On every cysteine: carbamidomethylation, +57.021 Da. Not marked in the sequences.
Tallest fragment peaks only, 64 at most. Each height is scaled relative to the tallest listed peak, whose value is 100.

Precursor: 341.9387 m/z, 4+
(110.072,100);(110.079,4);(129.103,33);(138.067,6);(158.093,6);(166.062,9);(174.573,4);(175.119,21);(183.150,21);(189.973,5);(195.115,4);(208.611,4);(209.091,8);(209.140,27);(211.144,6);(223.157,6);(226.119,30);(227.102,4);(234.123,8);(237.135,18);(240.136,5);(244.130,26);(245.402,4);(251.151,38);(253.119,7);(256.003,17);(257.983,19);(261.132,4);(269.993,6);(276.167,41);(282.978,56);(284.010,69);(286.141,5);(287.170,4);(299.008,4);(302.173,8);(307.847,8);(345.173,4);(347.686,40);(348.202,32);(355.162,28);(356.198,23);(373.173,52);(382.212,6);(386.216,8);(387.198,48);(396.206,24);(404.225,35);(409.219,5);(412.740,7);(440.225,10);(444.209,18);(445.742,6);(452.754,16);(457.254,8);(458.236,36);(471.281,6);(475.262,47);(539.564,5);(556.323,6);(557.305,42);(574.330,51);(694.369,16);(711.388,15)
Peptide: DKEAPLHVAQTR
Chance of being right: 99%
Next best: none close
Modified residues: none
Elemental formula: C58H97N19O19
Intensity explained: 74%
Bond coverage: 10 of 11
Protein's organism: Homo sapiens
Order taken from the database: D1-K2
Fragment assignments: 110.07 is imm. H; 158.09 is y1-NH3; 175.12 is y1; 183.15 is int. PL-CO; 209.14 is int. HV-CO; 211.14 is int. PL; 223.16 is int. LH-CO; 226.12 is b2-H2O; 227.10 is b2-NH3; 237.14 is int. HV; 244.13 is b2; 251.15 is int. LH; 276.17 is y2; 307.85 is y8 3+; 345.17 is a3; 347.69 is y6-NH3 2+; 348.20 is int. PLH; 355.16 is b3-H2O; 356.20 is y6 2+; 373.17 is b3; 386.22 is y3-H2O; 387.20 is y3-NH3; 396.21 is b7 2+; 404.23 is y3; 412.74 is y7 2+; 444.21 is b4; 445.74 is b8 2+; 452.75 is y8-NH3 2+; 457.25 is y4-H2O; 458.24 is y4-NH3; 475.26 is y4; 556.32 is y5-H2O; 557.31 is y5-NH3; 574.33 is y5; 694.37 is y6-NH3; 711.39 is y6

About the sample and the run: This one is from Homo sapiens. The digest was prepared with trypsin. The technique used to fragment the peptides was HCD.